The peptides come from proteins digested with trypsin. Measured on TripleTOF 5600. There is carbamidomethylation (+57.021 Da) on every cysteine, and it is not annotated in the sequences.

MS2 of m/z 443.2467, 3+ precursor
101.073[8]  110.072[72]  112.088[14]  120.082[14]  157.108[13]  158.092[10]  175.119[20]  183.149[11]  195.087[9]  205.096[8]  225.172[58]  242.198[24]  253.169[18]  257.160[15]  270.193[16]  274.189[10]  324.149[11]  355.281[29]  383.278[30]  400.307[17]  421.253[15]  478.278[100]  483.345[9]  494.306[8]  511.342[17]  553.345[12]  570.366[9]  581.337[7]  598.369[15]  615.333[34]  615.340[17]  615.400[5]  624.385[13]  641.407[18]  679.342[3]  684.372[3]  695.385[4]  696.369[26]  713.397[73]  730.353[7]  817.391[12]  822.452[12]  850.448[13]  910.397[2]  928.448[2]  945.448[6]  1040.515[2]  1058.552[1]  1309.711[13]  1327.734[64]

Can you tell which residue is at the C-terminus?
R, arginine.

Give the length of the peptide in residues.
It has 11 residues.

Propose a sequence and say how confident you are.
RIIQSDHGFVR - near certain

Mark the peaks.
110.072	imm. H
112.088	imm. R-NH3
120.082	imm. F
157.108	y1-H2O
158.092	y1-NH3
175.119	y1
195.087	HG internal
205.096	GF internal
242.198	a2
253.169	b2-NH3
257.160	y2-NH3
270.193	b2
274.189	y2
355.281	a3
383.278	b3
421.253	y3
478.278	y4
483.345	a4
494.306	b4-NH3
511.342	b4
581.337	b5-NH3
598.369	b5
615.333	y5
695.385	b6-H2O
696.369	b6-NH3
713.397	b6
730.353	y6
817.391	y7
850.448	b7
945.448	y8
1040.515	y9-H2O
1058.552	y9
1327.734	prec

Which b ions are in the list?
b2, b3, b4, b5, b6 and b7.

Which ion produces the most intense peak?
m/z 478.278, ion y4, the last 4 residues (GFVR), charge 1+.

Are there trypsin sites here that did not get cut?
1, on the C-terminal side of R1.